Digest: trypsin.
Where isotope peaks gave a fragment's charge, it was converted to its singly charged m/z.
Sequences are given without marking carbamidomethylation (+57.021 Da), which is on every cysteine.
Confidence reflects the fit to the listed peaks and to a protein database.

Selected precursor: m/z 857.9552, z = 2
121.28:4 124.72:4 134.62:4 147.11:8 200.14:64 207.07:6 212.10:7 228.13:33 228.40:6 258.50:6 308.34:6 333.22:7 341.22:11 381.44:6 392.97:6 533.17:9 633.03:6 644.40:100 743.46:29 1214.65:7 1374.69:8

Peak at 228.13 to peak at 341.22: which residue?
Observed 113.09, residue mass 113.08, matched to leucine or isoleucine (L/I).

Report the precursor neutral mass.
Neutral mass = 2 × (m/z − 1.00728) = 1713.896 Da.

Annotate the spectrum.
147.11 (y1+) | 200.14 (a2+) | 228.13 (b2+) | 333.22 (y3+) | 341.22 (b3+) | 533.17 (internal CEEN) | 644.40 (y6+) | 743.46 (y7+) | 1374.69 (y12+)

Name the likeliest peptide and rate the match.
NILCEENVVPTISVK - 0.99